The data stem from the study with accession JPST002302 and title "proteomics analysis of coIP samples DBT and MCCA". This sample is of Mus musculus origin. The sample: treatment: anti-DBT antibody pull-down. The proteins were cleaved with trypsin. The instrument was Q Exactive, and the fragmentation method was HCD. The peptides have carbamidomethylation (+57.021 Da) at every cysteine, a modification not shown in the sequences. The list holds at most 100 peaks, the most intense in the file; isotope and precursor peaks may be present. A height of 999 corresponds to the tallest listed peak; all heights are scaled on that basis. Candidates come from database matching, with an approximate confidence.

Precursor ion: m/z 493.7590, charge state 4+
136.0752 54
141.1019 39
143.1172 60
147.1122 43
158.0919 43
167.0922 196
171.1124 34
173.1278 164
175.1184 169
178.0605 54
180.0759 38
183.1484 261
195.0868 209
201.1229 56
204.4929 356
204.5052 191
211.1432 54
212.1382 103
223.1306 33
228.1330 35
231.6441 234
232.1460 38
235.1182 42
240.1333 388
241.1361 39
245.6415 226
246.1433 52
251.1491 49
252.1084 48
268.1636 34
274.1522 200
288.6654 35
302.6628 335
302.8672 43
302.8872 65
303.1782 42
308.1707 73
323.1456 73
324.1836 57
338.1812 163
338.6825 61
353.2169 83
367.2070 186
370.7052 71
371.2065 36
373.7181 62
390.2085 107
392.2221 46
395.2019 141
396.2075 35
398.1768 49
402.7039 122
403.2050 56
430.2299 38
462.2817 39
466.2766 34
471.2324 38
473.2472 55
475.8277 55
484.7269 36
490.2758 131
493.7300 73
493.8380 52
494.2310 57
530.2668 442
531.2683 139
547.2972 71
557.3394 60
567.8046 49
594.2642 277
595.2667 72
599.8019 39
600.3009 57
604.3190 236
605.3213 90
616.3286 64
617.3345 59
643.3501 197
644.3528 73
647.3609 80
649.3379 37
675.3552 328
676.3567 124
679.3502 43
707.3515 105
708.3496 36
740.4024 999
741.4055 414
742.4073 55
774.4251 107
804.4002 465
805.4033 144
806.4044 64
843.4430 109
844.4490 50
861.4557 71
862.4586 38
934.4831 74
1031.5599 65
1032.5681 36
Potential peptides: {"[Delta:H(2)C(2)]-VNIHGGAVSLGHPIGM[Oxidation]SGAR": "probable"}
Mods: an acetaldehyde adduct on the N-terminus and oxidation on M16; Precursor mass error: -2.0 ppm; Explained intensity: 81%; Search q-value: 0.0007; Species: Mus musculus; Neutral mass: 1971.007 Da
Labelled peaks: int(AV-CO) 143.12; y1-NH3+ 158.09; int(HG-CO) 167.09; int(AV) 171.11; int(SL-CO) 173.13; y1+ 175.12; int(PI-CO) 183.15; int(HG) 195.09; int(SL) 201.12; int(PI) 211.14; a2+ 212.14; int(NI) 228.13; int(HP) 235.12; b2+ 240.13; b2+ 13C 241.14; b4++ 245.64; b4++ 13C 246.14; int(IH) 251.15; int(HGG) 252.11; int(PIG) 268.16; b5++ 274.15; b6++ 302.66; y3+ 303.18; int(IHG) 308.17; int(HGGA) 323.15; b7++ 338.18; b7++ 13C 338.68; b3+ 353.22; y8-CH4SO++ 370.71; y8-CH4SO++ 13C 371.21; y4+ 390.21; int(SLGH) 395.20; int(SLGH) 13C 396.21; y8++ 402.70; y8++ 13C 403.21; a4+ 462.28; y9++ 471.23; b4-NH3+ 473.25; b4+ 490.28; b5-NH3+ 530.27; b5-NH3+ 13C 531.27; b5+ 547.30; y12-CH4SO++ 567.80; y6+ 594.26; y6+ 13C 595.27; y12++ 599.80; y12++ 13C 600.30; b6+ 604.32; b6+ 13C 605.32; y13-CH4SO++ 617.33; y7-CH4SO+ 643.35; y7-CH4SO+ 13C 644.35; a7+ 647.36; y13++ 649.34; b7+ 675.36; b7+ 13C 676.36; y7+ 707.35; y7+ 13C 708.35; y8-CH4SO+ 740.40; y8-CH4SO+ 13C 741.41; y8-CH4SO+ 13C2 742.41; b8+ 774.43; y8+ 804.40; y8+ 13C 805.40; y8+ 13C2 806.40; b9-H2O+ 843.44; b9-H2O+ 13C 844.45; b9+ 861.46; b9+ 13C 862.46; y10-CH4SO+ 934.48; b11+ 1031.56; b11+ 13C 1032.57